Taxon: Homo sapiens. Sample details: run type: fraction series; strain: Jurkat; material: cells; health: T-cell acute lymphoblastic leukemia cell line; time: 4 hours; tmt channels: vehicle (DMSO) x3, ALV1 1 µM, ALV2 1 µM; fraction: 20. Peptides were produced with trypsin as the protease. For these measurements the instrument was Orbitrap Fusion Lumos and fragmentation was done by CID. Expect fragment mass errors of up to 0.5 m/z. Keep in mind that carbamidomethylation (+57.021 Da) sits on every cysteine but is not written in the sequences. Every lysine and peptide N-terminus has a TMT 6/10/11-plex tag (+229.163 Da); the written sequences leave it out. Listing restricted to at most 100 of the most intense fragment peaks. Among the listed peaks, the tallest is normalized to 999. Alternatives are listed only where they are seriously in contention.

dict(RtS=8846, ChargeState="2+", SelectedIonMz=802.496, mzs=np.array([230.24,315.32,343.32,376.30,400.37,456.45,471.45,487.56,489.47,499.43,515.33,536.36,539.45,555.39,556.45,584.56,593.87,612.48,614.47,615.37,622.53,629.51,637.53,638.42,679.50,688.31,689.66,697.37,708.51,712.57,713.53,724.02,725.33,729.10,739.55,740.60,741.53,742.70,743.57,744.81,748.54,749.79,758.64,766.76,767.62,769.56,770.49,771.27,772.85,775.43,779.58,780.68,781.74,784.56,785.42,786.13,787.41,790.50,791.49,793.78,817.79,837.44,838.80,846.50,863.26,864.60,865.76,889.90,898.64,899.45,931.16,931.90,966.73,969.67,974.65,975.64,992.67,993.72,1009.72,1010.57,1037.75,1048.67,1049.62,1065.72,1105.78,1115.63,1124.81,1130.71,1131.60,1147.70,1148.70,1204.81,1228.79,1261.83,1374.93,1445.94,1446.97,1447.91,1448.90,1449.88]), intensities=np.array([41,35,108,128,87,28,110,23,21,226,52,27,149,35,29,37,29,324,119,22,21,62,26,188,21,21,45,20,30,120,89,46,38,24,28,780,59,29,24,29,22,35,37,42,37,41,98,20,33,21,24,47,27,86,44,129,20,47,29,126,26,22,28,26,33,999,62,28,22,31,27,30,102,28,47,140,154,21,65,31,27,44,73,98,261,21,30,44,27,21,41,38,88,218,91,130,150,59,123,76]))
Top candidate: LGVLQPEVYK - 0.99
Calculated mass: 1602.9751 Da; Backbone bonds with an ion: 8 of 9; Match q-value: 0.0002; From protein: Breast cancer type 1 susceptibility protein (BRCA1, P38398); Location: 1086-1095; Order not fixed by the main ion series: P6-E7
Assignments: 315.32 a1, 343.32 b1, 376.30 y1, 400.37 b2, 471.45 a3, 499.43 b3, 539.45 y2, 584.56 a4, 612.48 b4, 638.42 y3, 712.57 a5, 740.60 b5, 741.53 b5 isotope, 793.78 prec-18(2+), 846.50 y5-18, 864.60 y5, 865.76 y5 isotope, 966.73 b7, 974.65 y6-18, 975.64 y6-17, 992.67 y6, 993.72 y6 isotope, 1037.75 a8, 1048.67 b8-17, 1065.72 b8, 1105.78 y7, 1204.81 y8, 1228.79 b9, 1261.83 y9